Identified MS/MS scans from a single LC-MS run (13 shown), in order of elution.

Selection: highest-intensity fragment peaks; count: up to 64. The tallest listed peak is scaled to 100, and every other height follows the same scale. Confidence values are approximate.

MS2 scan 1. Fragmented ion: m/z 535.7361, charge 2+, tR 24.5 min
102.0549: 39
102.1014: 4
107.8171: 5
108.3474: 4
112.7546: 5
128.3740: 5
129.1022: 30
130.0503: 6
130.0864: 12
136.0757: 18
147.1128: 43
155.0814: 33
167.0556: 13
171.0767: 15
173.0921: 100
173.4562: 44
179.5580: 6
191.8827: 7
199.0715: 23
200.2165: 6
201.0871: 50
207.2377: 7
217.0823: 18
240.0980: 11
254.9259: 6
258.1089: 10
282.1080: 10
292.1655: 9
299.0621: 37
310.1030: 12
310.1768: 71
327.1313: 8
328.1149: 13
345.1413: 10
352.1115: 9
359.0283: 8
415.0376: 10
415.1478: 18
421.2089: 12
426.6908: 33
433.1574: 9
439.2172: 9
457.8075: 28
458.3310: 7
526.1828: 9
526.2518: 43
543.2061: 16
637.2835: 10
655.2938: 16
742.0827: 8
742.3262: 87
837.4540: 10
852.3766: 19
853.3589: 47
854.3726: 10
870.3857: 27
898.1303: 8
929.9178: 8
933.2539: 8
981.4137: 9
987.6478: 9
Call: AEQSESEYK, 99%
Source protein: Ethanolamine utilization protein EutQ (eutQ, D5RF27)
Precursor neutral mass: 1069.458 Da
Order taken from the database: A1-E2
Peak annotations: 102.0549 immonium E, 129.1022 y1-H2O, 130.0864 y1-NH3, 136.0757 immonium Y, 147.1128 y1, 173.0921 a2, 199.0715 internal SE-H2O, 201.0871 b2, 217.0823 internal SE, 240.0980 internal EQ-H2O, 258.1089 internal EQ, 292.1655 y2-H2O, 310.1768 y2, 327.1313 internal EQS-H2O, 345.1413 internal EQS, 421.2089 y3-H2O, 426.6908 y7-H2O^2+, 433.1574 internal SESE, 439.2172 y3, 526.2518 y4, 637.2835 y5-H2O, 655.2938 y5, 742.3262 y6, 852.3766 y7-H2O, 853.3589 y7-NH3, 870.3857 y7, 981.4137 y8-H2O

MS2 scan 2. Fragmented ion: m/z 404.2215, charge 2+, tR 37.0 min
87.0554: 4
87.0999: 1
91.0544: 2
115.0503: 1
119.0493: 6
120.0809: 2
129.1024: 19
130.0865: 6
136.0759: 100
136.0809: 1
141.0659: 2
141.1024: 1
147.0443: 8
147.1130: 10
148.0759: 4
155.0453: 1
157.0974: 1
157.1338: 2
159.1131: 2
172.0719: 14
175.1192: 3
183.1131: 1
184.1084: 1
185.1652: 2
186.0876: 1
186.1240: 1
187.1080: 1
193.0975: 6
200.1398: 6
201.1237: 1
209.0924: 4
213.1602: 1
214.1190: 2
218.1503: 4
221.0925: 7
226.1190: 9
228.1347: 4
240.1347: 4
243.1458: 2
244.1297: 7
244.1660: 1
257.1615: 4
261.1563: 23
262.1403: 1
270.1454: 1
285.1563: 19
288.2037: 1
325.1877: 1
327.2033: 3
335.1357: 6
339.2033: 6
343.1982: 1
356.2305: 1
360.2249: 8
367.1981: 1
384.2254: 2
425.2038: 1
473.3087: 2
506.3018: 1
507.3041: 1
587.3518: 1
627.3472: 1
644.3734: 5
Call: YGNLVNK, 99%
Source protein: Autotransporter beta-domain protein (HMPREF0397_0488, D5RBA3)
Precursor neutral mass: 806.428 Da
Order taken from the database: none
Peak annotations: 87.0554 immonium N, 129.1024 y1-H2O, 130.0865 y1-NH3, 136.0759 immonium Y, 147.1130 y1, 172.0719 internal GN, 185.1652 internal LV-CO, 186.1240 internal VN-CO, 193.0975 a2, 200.1398 internal NL-CO, 213.1602 internal LV, 214.1190 internal VN, 221.0925 b2, 228.1347 internal NL, 243.1458 y2-H2O, 244.1297 y2-NH3, 261.1563 y2, 285.1563 internal GNL, 327.2033 internal NLV, 335.1357 b3, 343.1982 y3-NH3, 360.2249 y3, 384.2254 internal GNLV, 473.3087 y4, 587.3518 y5, 627.3472 y6-NH3, 644.3734 y6

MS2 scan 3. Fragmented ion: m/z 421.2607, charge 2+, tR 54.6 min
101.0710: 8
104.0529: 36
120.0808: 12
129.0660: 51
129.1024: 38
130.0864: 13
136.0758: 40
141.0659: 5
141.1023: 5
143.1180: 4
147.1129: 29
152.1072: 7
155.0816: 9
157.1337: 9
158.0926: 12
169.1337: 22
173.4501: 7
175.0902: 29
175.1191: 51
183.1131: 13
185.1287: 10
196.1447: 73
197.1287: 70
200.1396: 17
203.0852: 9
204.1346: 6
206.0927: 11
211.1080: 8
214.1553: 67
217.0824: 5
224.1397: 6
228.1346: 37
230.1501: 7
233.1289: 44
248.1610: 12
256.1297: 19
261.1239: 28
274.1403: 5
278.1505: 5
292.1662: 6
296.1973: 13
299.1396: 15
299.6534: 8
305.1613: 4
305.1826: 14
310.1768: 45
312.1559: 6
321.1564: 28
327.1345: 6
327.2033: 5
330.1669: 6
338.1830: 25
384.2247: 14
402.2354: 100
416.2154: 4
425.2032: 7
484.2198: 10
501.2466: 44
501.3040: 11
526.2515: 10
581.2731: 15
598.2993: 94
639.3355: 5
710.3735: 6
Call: INIVPGTK, 99%
Source protein: POTRA domain protein, ShlB-type (tpsB2, D5RCX9)
Precursor neutral mass: 840.507 Da
Order taken from the database: I1-N2
Peak annotations: 129.1024 y1-H2O, 130.0864 y1-NH3, 147.1129 y1, 200.1396 a2, 211.1080 b2-NH3, 228.1346 b2, 230.1501 y2-H2O, 248.1610 y2, 305.1826 y3, 384.2247 y4-H2O, 402.2354 y4, 501.3040 y5

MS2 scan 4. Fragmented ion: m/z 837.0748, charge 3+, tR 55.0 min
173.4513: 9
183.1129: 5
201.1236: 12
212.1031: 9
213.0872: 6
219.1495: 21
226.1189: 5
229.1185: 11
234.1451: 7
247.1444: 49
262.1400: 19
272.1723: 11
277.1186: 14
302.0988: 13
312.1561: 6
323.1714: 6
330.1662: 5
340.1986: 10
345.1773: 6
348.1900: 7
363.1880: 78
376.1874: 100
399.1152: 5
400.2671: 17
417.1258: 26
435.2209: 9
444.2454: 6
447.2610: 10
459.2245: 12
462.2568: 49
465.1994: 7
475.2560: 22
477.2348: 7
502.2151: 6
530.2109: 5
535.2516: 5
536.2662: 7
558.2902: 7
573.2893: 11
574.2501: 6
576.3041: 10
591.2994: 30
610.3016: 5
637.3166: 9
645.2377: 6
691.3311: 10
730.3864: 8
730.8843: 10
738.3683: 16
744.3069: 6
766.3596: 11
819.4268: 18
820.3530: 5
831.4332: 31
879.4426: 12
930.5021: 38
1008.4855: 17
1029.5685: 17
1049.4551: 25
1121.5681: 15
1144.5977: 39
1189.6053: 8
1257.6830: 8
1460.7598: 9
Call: KYDGASTNPDPNKLELETTSNSK, 90%
Source protein: Outer membrane autotransporter barrel domain protein (HMPREF0397_0489, D5RBA4)
Precursor neutral mass: 2508.203 Da
Order taken from the database: K1-A5, S6-D10, P11-K13, S22-K23
Peak annotations: 234.1451 y2, 348.1900 y3, 435.2209 y4, 535.2516 b5, 536.2662 y5, 637.3166 y6, 730.8843 y13^2+, 766.3596 y7, 820.3530 b8-NH3, 879.4426 y8, 1008.4855 y9, 1049.4551 b10, 1121.5681 y10, 1460.7598 y13

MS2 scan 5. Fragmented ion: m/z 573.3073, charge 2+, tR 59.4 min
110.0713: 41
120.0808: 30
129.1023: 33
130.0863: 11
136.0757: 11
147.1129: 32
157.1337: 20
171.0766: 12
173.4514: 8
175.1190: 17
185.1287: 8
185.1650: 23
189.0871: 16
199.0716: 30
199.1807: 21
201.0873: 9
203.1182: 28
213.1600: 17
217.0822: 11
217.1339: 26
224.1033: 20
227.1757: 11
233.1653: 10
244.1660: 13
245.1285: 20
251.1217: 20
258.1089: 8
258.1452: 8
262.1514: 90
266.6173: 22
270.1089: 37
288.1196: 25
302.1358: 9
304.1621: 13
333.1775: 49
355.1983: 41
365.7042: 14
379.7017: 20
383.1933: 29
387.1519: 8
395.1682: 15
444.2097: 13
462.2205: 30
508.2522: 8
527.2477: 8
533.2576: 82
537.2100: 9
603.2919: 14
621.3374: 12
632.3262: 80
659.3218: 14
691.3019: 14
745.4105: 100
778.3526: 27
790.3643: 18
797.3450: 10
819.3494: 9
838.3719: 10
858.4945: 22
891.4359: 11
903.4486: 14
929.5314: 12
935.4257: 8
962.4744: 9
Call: ESAILVAEGEK, 99%
Source protein: SPFH/Band 7/PHB domain protein (HMPREF0397_1662, D5REM7)
Precursor neutral mass: 1144.600 Da
Order taken from the database: E1-S2, G9-E10
Peak annotations: 129.1023 y1-H2O, 130.0863 y1-NH3, 147.1129 y1, 157.1337 internal AI-CO, 185.1287 internal AI, 185.1650 internal LV-CO, 189.0871 a2, 199.0716 b2-H2O, 201.0873 internal AE, 213.1600 internal LV, 217.0822 b2, 258.1089 internal AEG, 258.1452 y2-H2O, 270.1089 b3-H2O, 288.1196 b3, 333.1775 y3, 383.1933 b4-H2O, 387.1519 internal AEGE, 444.2097 y4-H2O, 462.2205 y4, 533.2576 y5, 632.3262 y6, 745.4105 y7, 858.4945 y8, 929.5314 y9
Likely also present: ILHDAAHAIGAIC[+57.0215]DSR (3+), giving 175.1190 y1, 227.1757 b2, 262.1514 y2, 537.2100 y4, 621.3374 b6, 778.3526 y7, 891.4359 y8, 962.4744 y9

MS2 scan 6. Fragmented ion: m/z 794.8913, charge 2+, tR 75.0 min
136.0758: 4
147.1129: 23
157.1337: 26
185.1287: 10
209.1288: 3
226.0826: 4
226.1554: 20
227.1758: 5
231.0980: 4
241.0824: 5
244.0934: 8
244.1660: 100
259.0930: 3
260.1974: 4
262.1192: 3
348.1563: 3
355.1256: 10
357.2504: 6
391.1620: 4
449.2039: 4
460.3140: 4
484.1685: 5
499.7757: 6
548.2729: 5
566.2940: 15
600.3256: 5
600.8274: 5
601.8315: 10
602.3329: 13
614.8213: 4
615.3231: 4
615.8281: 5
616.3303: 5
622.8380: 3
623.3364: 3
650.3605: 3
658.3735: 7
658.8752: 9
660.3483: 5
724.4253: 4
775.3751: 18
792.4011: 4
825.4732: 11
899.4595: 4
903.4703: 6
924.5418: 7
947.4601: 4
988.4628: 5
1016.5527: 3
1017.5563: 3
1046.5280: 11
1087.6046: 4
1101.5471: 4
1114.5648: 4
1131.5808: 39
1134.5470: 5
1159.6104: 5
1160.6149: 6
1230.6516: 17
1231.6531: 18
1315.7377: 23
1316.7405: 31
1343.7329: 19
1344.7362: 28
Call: EENEYVTTYTVIK, 90%
Source protein: Lon protease (lon, Q8RHK0)
Precursor neutral mass: 1587.768 Da
Order taken from the database: N3-E4, T8-Y9, T10-V11
Peak annotations: 136.0758 immonium Y, 147.1129 y1, 231.0980 a2, 241.0824 b2-H2O, 259.0930 b2, 260.1974 y2, 355.1256 b3-H2O, 460.3140 y4, 484.1685 b4-H2O, 724.4253 y6, 825.4732 y7, 924.5418 y8, 1087.6046 y9
Likely also present: AIFGRDDKLDVIPK (2+), giving 185.1287 b2, 244.1660 y2, 357.2504 y3, 660.3483 b6, 775.3751 b7, 903.4703 b8, 1016.5527 b9, 1131.5808 b10, 1230.6516 b11, 1343.7329 b12

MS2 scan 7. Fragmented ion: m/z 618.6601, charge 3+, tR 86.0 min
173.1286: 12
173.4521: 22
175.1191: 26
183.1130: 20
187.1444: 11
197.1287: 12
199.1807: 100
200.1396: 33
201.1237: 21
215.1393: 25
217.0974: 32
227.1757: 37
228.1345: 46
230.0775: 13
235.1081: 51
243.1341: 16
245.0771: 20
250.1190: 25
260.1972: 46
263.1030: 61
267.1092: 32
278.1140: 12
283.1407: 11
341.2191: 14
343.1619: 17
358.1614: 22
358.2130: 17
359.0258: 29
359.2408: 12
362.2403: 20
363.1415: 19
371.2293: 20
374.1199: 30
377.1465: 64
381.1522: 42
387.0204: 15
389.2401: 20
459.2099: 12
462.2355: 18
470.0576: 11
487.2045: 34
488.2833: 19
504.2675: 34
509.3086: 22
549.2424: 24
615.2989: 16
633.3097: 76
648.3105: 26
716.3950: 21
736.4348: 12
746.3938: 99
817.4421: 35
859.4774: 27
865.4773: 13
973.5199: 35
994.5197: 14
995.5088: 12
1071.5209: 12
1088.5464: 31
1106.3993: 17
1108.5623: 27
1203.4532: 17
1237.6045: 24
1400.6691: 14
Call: IIINYENEENLFSKK, 99%
Source protein: Capsule polysaccharide biosynthesis protein (HMPREF0397_1949, D5RFG4)
Precursor neutral mass: 1852.958 Da
Order taken from the database: I3-N4, N10-L11, S13-K15
Peak annotations: 199.1807 a2, 227.1757 b2, 341.2191 internal IIN, 362.2403 y3, 462.2355 internal NLFS, 509.3086 y4, 736.4348 y6, 865.4773 y7, 994.5197 y8, 1108.5623 y9, 1237.6045 y10, 1400.6691 y11
Likely also present: FDNLIEDEIK (2+), giving 260.1972 y2, 263.1030 b2, 377.1465 b3, 389.2401 y3, 504.2675 y4, 633.3097 y5, 746.3938 y6, 859.4774 y7, 973.5199 y8, 1088.5464 y9

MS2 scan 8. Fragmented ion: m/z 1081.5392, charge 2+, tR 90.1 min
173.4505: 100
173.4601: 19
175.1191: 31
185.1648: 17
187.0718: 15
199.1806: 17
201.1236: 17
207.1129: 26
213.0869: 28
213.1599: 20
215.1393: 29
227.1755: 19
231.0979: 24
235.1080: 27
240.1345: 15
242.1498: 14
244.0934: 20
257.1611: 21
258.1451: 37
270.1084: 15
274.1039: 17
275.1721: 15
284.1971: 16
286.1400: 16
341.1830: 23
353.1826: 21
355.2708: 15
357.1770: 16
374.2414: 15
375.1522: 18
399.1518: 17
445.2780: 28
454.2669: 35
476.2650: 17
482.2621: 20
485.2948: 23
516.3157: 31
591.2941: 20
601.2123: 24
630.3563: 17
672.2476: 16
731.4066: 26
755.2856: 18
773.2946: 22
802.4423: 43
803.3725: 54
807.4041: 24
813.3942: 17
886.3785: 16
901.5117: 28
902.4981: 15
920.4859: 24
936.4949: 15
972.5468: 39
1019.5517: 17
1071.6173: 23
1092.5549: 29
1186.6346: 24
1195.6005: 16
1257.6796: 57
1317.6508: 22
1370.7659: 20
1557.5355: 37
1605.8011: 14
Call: SGETEDATIADVAVATNAGQIK selected as M+1, 90%
Precursor neutral mass: 2161.064 Da (M+1 peak)
Order taken from the database: S1-E3, E5-T8, G19-K22
Peak annotations: 242.1498 internal AVA, 274.1039 b3, 286.1400 internal ADV, 357.1770 internal ADVA, 375.1522 b4, 445.2780 y4, 516.3157 y5, 601.2123 b6-H2O, 630.3563 y6, 672.2476 b7-H2O, 731.4066 y7, 773.2946 b8-H2O, 802.4423 y8, 886.3785 b9-H2O, 901.5117 y9, 972.5468 y10, 1071.6173 y11, 1186.6346 y12, 1257.6796 y13, 1370.7659 y14

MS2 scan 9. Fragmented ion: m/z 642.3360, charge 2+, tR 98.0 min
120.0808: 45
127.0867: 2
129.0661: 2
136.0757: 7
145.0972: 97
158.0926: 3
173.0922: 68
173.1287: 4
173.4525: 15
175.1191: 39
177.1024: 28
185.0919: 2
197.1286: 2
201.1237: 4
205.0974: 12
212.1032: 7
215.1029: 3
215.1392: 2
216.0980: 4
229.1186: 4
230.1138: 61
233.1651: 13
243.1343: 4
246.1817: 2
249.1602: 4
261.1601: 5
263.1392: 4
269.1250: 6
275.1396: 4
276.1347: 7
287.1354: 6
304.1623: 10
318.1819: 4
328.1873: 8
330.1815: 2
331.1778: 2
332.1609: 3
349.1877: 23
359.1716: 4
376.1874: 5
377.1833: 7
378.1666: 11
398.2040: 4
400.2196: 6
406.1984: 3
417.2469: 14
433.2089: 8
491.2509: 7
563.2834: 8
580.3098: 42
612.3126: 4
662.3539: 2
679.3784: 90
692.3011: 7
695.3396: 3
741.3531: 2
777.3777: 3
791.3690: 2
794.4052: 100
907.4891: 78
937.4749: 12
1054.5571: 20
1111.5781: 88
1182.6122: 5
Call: TAGFLDVYIER, 99%
Source protein: Formate acetyltransferase (pflB, D5RDZ7)
Precursor neutral mass: 1282.657 Da
Order taken from the database: none
Peak annotations: 120.0808 immonium F, 129.0661 internal AG, 136.0757 immonium Y, 145.0972 a2, 158.0926 y1-NH3, 173.0922 b2, 175.1191 y1, 177.1024 internal GF-CO, 201.1237 internal LD-CO, 205.0974 internal GF, 212.1032 b3-H2O, 215.1029 internal DV, 215.1392 internal IE-CO, 229.1186 internal LD, 230.1138 b3, 233.1651 internal FL-CO, 243.1343 internal IE, 261.1601 internal FL, 263.1392 internal VY, 276.1347 internal AGF, 287.1354 y2-NH3, 304.1623 y2, 318.1819 internal GFL, 328.1873 internal LDV, 349.1877 a4, 359.1716 b4-H2O, 376.1874 internal FLD, 377.1833 b4, 378.1666 internal DVY, 400.2196 y3-NH3, 406.1984 internal YIE, 417.2469 y3, 433.2089 internal GFLD, 491.2509 internal LDVY, 563.2834 y4-NH3, 580.3098 y4, 662.3539 y5-NH3, 679.3784 y5, 777.3777 y6-NH3, 794.4052 y6, 907.4891 y7, 1054.5571 y8, 1111.5781 y9, 1182.6122 y10

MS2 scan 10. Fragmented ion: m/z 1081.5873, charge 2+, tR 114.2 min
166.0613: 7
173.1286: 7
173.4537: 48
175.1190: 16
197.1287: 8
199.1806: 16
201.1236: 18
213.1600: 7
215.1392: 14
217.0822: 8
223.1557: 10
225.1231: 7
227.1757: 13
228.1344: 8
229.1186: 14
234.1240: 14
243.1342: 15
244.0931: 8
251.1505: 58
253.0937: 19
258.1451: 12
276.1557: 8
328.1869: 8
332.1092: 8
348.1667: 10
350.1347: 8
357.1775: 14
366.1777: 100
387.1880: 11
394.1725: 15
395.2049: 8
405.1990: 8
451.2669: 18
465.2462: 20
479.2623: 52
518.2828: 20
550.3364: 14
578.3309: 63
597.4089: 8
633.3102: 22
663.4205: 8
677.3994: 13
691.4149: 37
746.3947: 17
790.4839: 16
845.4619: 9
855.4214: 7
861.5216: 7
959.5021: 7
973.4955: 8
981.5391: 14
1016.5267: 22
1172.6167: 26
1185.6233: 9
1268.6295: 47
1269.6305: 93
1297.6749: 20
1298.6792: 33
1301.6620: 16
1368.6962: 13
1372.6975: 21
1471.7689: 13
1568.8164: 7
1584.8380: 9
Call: LHDIVLVAEGVGNVLDIEEK, 99%
Source protein: ATP-dependent 6-phosphofructokinase (pfkA, Q8RG98)
Precursor neutral mass: 2161.160 Da
Order taken from the database: L1-H2, G10-V11, E19-K20
Peak annotations: 201.1236 internal DI-CO, 213.1600 internal IV, 215.1392 internal IE-CO, 223.1557 a2, 225.1231 internal IE-H2O, 229.1186 internal DI, 243.1342 internal IE, 251.1505 b2, 253.0937 internal HD, 258.1451 y2-H2O, 276.1557 y2, 328.1869 internal DIV, 348.1667 b3-H2O, 357.1775 internal VAEG, 366.1777 b3, 387.1880 y3-H2O, 405.1990 y3, 451.2669 a4, 465.2462 internal HDIV, 479.2623 b4, 518.2828 y4, 550.3364 a5, 578.3309 b5, 633.3102 y5, 663.4205 a6, 691.4149 b6, 746.3947 y6, 790.4839 b7, 845.4619 y7, 861.5216 b8, 959.5021 y8, 1016.5267 y9, 1172.6167 y11, 1301.6620 y12, 1372.6975 y13, 1471.7689 y14, 1584.8380 y15

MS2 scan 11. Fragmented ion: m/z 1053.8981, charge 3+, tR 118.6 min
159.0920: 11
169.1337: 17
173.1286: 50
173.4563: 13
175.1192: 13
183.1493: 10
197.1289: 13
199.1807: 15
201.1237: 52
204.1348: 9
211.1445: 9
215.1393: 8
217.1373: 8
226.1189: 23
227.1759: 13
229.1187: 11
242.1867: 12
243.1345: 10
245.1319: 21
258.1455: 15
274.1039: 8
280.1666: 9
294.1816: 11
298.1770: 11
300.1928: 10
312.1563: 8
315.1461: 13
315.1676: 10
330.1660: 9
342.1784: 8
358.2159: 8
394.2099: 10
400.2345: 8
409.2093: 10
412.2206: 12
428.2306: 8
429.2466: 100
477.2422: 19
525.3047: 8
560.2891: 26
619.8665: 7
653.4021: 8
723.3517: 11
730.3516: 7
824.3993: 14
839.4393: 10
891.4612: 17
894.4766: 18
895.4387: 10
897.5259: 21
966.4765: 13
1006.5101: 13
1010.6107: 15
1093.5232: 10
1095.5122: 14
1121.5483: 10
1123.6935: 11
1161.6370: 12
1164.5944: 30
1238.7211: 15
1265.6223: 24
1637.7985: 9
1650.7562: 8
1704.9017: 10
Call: LMLKPNSILIDVGAGTGTIGIEAATYMPQGK, 99%
Source protein: Precorrin-6Y C5,15-methyltransferase (Decarboxylating), CbiT subunit (cbiT, D5RA06)
Precursor neutral mass: 3158.672 Da
Order taken from the database: L1-M2, K4-I8, V12-I19, G20-I21, P28-Q29, G30-K31
Peak annotations: 204.1348 y2, 217.1373 a2, 245.1319 b2, 315.1676 y3-NH3, 358.2159 b3, 412.2206 y4-NH3, 429.2466 y4, 525.3047 internal PNSIL, 560.2891 y5, 619.8665 b11^2+, 723.3517 y6, 824.3993 y7, 895.4387 y8, 897.5259 b8, 966.4765 y9, 1010.6107 b9, 1095.5122 y10, 1123.6935 b10, 1238.7211 b11, 1265.6223 y12

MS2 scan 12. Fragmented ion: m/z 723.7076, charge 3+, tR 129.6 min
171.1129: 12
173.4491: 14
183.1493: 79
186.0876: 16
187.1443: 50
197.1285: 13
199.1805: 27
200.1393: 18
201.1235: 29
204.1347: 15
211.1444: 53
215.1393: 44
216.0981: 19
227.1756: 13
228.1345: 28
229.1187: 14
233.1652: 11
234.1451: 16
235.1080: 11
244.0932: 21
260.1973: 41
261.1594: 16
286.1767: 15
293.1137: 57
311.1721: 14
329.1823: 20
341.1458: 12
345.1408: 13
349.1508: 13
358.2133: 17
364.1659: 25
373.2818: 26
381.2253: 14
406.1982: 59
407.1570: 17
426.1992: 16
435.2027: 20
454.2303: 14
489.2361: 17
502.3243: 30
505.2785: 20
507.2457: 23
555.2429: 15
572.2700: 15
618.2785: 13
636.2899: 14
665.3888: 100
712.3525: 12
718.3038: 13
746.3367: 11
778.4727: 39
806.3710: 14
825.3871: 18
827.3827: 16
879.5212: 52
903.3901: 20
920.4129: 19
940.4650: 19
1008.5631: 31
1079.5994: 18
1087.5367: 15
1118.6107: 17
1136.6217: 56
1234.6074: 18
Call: GGLTNEYANIGAETIYEIIK, 99%
Source protein: Serine/threonine protein kinase (HMPREF0397_2114, D5RFX9)
Precursor neutral mass: 2168.101 Da
Order taken from the database: G1-L3, N5-E6, Y7-A8, I19-K20
Peak annotations: 171.1129 internal GL, 186.0876 internal AN, 187.1443 y3^2+, 197.1285 internal LT-H2O, 199.1805 internal II-CO, 200.1393 a3, 215.1393 internal LT, 216.0981 internal TN, 227.1756 internal II, 228.1345 b3, 235.1080 internal YA, 244.0932 internal NE, 260.1973 y2, 293.1137 internal EY, 311.1721 b4-H2O, 329.1823 b4, 345.1408 internal TNE, 349.1508 internal YAN, 373.2818 y3, 381.2253 y6-NH3^2+, 406.1982 internal IYE, 407.1570 internal NEY, 426.1992 b5-NH3, 502.3243 y4, 507.2457 internal ETIY, 555.2429 b6-NH3, 572.2700 b6, 665.3888 y5, 718.3038 b7-NH3, 778.4727 y6, 806.3710 b8, 879.5212 y7, 903.3901 b9-NH3, 920.4129 b9, 1008.5631 y8, 1079.5994 y9, 1118.6107 y10-H2O, 1136.6217 y10

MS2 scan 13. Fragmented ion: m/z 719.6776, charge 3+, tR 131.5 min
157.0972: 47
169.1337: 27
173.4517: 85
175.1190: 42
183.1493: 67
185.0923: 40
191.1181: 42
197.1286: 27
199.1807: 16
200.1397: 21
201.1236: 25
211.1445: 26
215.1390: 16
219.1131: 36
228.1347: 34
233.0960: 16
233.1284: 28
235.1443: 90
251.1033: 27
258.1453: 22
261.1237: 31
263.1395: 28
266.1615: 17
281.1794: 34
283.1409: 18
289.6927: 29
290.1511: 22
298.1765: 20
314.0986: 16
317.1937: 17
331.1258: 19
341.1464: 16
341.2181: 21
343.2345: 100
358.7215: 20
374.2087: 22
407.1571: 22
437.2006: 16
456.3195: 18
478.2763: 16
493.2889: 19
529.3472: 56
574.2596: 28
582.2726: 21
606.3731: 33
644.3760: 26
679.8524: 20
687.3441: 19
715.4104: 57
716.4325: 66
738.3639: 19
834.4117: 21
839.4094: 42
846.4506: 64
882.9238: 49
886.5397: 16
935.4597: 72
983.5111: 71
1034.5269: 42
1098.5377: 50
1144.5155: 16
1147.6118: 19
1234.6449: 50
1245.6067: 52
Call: YVIGMDDESLVTFLHMMR, 99%
Source protein: GTPase Obg (obg, Q8RHS8)
Precursor neutral mass: 2156.011 Da
Order taken from the database: Y1-V2, I3-E8
Peak annotations: 175.1190 y1, 235.1443 a2, 263.1395 b2, 437.2006 y3, 574.2596 y4, 687.3441 y5, 834.4117 y6, 935.4597 y7, 1034.5269 y8, 1147.6118 y9, 1234.6449 y10

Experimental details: The origin of the sample is Fusobacterium nucleatum subsp. nucleatum ATCC 23726. The sample: strain: ATCC 23726; material: cells; genome: NZ_CP028109.1. Proteolysis: trypsin. For these measurements the instrument was Orbitrap Fusion and fragmentation was done by HCD.